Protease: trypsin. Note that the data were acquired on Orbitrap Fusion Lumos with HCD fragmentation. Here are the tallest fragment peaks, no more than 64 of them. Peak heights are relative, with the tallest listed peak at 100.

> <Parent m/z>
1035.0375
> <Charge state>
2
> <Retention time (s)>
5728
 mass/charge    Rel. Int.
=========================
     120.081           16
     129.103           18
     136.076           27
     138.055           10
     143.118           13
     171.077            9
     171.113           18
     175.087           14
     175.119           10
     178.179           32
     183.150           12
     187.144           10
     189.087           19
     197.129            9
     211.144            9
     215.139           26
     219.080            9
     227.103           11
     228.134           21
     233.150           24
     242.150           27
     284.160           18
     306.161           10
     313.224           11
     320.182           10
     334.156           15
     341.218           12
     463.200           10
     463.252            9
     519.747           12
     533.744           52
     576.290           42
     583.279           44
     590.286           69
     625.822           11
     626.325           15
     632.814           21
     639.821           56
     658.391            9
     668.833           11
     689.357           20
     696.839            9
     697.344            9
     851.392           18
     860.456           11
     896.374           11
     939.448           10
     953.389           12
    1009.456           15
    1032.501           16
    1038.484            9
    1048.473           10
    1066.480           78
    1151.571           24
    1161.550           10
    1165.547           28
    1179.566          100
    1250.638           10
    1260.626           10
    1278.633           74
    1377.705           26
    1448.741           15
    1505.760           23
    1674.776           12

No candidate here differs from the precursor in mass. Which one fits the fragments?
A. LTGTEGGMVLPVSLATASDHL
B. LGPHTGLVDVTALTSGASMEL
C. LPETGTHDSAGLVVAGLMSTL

C, LPETGTHDSAGLVVAGLMSTL. b and y ions matched: 1 for A, 1 for B and 15 for C.

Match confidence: 0.99
Explained peaks: b12 = 1179.566, b11 = 1066.480, b13 = 1278.633, b12^2 = 590.286, b13^2 = 639.821, b11^2 = 533.744, internal-AGL = 242.150, b14 = 1377.705, y2-H2O = 215.139, y2 = 233.150, a12 = 1151.571, b16 = 1505.760, internal-VAG = 228.134, b14^2 = 689.357, internal-ST = 189.087, b8 = 851.392, internal-GL = 171.113, b10 = 1009.456, b15 = 1448.741, internal-GL-CO = 143.118, a2 = 183.150, internal-AGLV = 341.218, internal-PE = 227.103, b13-H2O = 1260.626, b12-H2O = 1161.550, a13 = 1250.638, b11-H2O = 1048.473, y3 = 320.182, b2 = 211.144, a11 = 1038.484, internal-ST-H2O = 171.077, internal-MS = 219.080